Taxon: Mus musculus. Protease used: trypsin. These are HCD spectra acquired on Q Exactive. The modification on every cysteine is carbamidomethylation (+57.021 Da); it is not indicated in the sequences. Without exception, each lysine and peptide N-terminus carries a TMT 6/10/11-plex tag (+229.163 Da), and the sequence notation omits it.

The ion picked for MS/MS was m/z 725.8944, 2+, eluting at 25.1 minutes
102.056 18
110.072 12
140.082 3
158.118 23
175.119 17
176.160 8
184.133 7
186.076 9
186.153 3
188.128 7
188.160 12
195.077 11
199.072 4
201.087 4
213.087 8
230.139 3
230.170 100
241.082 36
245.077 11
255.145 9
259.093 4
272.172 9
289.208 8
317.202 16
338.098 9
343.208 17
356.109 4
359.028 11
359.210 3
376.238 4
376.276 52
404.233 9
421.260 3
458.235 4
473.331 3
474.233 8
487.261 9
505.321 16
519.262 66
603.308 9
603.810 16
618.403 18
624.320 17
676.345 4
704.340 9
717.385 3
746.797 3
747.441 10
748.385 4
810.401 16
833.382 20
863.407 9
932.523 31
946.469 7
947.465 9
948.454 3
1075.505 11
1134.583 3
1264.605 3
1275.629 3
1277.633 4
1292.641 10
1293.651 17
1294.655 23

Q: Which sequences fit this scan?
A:
- SSN(deam)GQELEK (very strong)

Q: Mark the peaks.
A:
102.056	imm E
230.170	intact tag
289.208	a1
317.202	b1
376.238	a2
376.276	y1
404.233	b2
505.321	y2
519.262	b3
618.403	y3
676.345	a5
704.340	b5
717.385	prec-NH3++
747.441	y4
833.382	b6
932.523	y6
946.469	b7
947.465	b7 13C
1075.505	b8
1134.583	y8

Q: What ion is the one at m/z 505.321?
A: The ion at m/z 505.321 is y2, corresponding to the last 2 residues (EK), charge 1+.

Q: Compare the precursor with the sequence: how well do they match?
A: The mass error is +1.8 ppm, as the calculated m/z is 725.8931.

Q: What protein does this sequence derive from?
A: E3 ubiquitin-protein ligase HUWE1 (Huwe1, Q7TMY8), residues 1694 to 1702.